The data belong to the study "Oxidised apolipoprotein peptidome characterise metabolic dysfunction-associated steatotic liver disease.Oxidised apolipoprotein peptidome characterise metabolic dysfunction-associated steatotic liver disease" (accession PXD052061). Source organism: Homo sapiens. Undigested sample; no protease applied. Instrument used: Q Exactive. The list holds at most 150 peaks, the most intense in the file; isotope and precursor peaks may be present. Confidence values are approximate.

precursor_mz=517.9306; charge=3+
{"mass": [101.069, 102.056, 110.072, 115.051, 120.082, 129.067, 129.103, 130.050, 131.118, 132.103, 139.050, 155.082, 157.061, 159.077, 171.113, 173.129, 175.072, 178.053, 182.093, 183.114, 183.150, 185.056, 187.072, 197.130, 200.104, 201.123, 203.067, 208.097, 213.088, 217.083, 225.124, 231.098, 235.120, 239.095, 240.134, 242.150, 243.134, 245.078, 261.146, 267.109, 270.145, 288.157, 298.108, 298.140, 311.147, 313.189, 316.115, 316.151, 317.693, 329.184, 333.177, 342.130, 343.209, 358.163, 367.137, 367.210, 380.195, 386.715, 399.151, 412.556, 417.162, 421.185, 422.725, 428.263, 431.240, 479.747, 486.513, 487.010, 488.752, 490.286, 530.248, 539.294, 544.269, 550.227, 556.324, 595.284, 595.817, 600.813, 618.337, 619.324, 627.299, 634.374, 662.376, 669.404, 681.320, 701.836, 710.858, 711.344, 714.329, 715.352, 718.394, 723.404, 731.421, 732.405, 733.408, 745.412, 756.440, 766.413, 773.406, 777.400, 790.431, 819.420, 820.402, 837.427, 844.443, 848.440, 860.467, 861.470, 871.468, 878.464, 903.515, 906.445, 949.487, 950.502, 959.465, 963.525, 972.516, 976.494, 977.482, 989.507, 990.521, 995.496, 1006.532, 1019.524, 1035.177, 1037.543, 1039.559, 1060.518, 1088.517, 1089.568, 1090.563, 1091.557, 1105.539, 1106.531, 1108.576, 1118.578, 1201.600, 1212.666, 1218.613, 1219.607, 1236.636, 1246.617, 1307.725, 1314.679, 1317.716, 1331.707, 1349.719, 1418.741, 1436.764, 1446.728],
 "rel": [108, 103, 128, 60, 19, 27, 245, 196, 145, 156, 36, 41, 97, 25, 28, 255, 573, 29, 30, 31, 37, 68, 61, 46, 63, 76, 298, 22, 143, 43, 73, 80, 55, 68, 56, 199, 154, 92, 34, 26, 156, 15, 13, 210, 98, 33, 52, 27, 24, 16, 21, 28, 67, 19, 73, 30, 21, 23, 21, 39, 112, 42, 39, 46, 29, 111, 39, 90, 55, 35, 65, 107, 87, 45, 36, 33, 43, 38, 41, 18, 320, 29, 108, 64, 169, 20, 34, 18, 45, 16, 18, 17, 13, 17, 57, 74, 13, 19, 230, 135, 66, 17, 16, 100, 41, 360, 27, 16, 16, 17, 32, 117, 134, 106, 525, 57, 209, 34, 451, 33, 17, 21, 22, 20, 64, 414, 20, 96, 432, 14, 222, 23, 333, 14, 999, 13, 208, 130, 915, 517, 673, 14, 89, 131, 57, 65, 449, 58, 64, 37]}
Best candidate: DSLQASLRPHADEL - near certain
Precursor error: +0.7 ppm; Matched intensity: 49%; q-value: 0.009; Protein's organism: Homo sapiens; Neutral mass: 1550.770 Da
Fragment assignments: 1108.576 = y_10 | 1218.613 = y_11-H2O | 1236.636 = y_11 | 175.072 = a_2 | 1219.607 = y_11-H2O isotope | 1349.719 = y_12 | 1037.543 = y_9 | 203.067 = b_2 | 173.129 = int SL-CO | 1090.563 = y_10-H2O | 298.140 = b_3-H2O | 242.150 = int LQ | 681.320 = y_6 | 132.103 = y_1 | 243.134 = y_2-H2O | 110.072 = H immonium | 950.502 = y_8 | 102.056 = E immonium | 837.427 = y_7 | 245.078 = int DE | 201.123 = int SL | 185.056 = b_2-H2O | 1331.707 = y_12-H2O | 1436.764 = y_13 | 200.104 = int QA | 187.072 = int AD | 1418.741 = y_13-H2O | 235.120 = int PH | 316.115 = int ADE | 428.263 = int ASLR | 550.227 = int PHADE | 217.083 = int DE-CO | 421.185 = int PHAD | 261.146 = y_2 | 313.189 = int LQA | 183.114 = int SL-H2O | 316.151 = b_3 | 159.077 = int AS | 1091.557 = y_10-H2O isotope | 701.836 = b_13-H2O^2 | 1019.524 = y_9-H2O | 358.163 = y_3-H2O | 819.420 = y_7-H2O | 871.468 = b_8 | 329.184 = int SLQ | 820.402 = y_7-NH3 | 288.157 = a_3